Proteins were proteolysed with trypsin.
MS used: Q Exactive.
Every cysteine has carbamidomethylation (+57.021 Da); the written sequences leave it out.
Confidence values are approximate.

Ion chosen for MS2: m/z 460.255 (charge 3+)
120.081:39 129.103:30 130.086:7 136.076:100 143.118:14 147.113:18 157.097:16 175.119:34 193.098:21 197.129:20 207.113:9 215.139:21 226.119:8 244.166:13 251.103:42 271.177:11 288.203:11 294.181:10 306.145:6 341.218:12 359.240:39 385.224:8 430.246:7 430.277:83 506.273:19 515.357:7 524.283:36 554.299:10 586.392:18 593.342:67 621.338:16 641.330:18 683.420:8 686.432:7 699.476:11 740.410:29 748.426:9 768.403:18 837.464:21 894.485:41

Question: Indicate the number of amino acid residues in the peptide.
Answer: 12 residues.

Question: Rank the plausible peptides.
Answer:
1. EINKGPFYAALR - 99%

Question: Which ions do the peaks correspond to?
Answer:
Imm-F 120.081
Imm-Y 136.076
y1 175.119
a2 215.139
y2-NH3 271.177
y2 288.203
internal-YAA 306.145
y3 359.240
internal-KGPF 430.246
y4 430.277
b5-H2O 524.283
y5 593.342
b6-H2O 621.338
y6 740.410
b7-H2O 768.403
y7 837.464
y8 894.485

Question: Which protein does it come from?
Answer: Urocanate reductase (FUT82_04145, A0A0B7GRK1, Treponema phagedenis), residues 513 to 524.

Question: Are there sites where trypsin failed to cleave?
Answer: The chain stayed uncut after K4, which makes 1.

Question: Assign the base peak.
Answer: m/z 136.076 = Imm-Y; the immonium ion of tyrosine.